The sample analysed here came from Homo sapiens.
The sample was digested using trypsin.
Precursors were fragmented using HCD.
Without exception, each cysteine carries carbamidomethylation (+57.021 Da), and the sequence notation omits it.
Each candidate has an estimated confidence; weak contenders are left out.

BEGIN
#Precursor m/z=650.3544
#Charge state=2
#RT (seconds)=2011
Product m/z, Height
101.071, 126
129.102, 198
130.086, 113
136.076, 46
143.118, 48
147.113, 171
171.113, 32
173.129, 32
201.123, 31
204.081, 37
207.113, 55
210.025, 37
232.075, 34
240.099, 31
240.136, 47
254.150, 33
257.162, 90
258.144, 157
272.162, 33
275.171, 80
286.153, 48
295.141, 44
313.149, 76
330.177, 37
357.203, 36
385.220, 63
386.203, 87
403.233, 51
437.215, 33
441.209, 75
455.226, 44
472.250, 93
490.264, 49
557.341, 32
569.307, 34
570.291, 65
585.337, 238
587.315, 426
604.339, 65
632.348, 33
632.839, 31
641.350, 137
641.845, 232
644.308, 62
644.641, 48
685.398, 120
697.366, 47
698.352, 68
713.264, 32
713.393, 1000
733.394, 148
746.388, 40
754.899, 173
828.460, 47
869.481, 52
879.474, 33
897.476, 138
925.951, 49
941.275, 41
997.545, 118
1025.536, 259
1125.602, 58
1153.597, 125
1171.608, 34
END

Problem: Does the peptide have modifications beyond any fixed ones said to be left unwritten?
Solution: Yes, record acetylation on the N-terminus.

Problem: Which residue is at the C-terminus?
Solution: Residue: lysine (K).

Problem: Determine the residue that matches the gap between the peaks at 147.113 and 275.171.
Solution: The peaks are 128.058 apart, matching glutamine (Q) with residue mass 128.059.

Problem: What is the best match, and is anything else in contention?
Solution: [Acetyl]-SRSVLQPSQQK (confidence 99%)

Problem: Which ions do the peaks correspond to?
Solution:
101.07  imm Q
129.10  y1-H2O
130.09  y1-NH3
147.11  y1
257.16  y2-H2O
258.14  y2-NH3
275.17  y2
286.15  b2
295.14  int QPS-H2O
313.15  int QPS
357.20  b6++
385.22  y3-H2O
386.20  y3-NH3
403.23  y3
441.21  int QPSQ
455.23  b4-NH3
472.25  b4
490.26  y4
557.34  a5
569.31  y5-H2O
570.29  y5-NH3
585.34  b5
587.32  y5
641.35  prec-H2O++
641.85  prec-NH3++
685.40  a6
697.37  y6-H2O
698.35  y6-NH3
713.39  b6
828.46  y7
869.48  a8
879.47  b8-H2O
897.48  b8
997.55  y9-NH3
1025.54  b9
1125.60  a10
1153.60  b10

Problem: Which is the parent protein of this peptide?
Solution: Nck-associated protein 1 (NCKAP1, Q9Y2A7), residues 2 to 12.

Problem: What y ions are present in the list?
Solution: y1, y2, y3, y4, y5 and y7.

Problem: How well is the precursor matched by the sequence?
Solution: Theory gives m/z 650.3544; the error is then 0.0 ppm.

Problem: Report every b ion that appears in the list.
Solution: b2, b4, b5, b6, b8, b9 and b10.